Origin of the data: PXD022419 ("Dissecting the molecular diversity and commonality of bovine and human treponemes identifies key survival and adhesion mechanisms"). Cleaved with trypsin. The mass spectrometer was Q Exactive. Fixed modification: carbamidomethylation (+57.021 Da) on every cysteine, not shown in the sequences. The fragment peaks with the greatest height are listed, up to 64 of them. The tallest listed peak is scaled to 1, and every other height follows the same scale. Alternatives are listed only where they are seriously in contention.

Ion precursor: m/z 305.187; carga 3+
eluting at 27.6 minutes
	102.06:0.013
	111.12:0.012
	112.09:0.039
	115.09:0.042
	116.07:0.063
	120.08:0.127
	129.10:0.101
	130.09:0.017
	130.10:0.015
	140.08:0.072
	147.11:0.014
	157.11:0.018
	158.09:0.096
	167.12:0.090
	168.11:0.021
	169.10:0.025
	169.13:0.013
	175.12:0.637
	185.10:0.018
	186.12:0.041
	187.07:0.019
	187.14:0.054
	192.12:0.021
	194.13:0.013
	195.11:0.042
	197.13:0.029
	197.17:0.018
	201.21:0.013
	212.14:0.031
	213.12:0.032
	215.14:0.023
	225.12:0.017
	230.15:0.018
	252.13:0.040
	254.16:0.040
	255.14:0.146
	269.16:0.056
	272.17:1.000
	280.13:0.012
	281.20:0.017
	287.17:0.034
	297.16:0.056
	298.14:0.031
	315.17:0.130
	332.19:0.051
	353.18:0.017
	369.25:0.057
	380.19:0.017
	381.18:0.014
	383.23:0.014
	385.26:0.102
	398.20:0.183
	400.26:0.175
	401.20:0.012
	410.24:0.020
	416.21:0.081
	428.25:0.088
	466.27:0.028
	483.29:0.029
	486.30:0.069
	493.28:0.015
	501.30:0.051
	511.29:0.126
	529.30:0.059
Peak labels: 175.12 [y1 +R] | 272.17 [y2 +P] | 385.26 [y3 +I] | 486.30 [y4 +T] | 186.12 [b2 +KG] | 315.17 [b3 +E] | 428.25 [b4 +I] | 529.30 [b5 +T] | 157.11 [y1-H2O] | 158.09 [y1-NH3] | 254.16 [y2-H2O] | 255.14 [y2-NH3] | 168.11 [b2-H2O] | 169.10 [b2-NH3] | 297.16 [b3-H2O] | 410.24 [b4-H2O] | 511.29 [b5-H2O] | 287.17 [a3] | 400.26 [a4] | 501.30 [a5] | 187.07 [internal-GE] | 187.14 [internal-IT-CO] | 197.13 [internal-IT-H2O] | 215.14 [internal-IT] | 401.20 [internal-GEIT] | 102.06 [immonium E] | 112.09 [immonium R-NH3]
ID: KGEITIPR
Certainty: confident
Other possibilities: n/a
Modifications: none
Calculated monoisotopic mass: 912.5393 Da
Matched intensity: 68%
Bond coverage: 6 of 7
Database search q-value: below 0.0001
From protein: 5'-nucleotidase, C-terminal domain protein (Modular protein) (FUT82_02800, A0A0B7GW18)
Protein positions: 604-611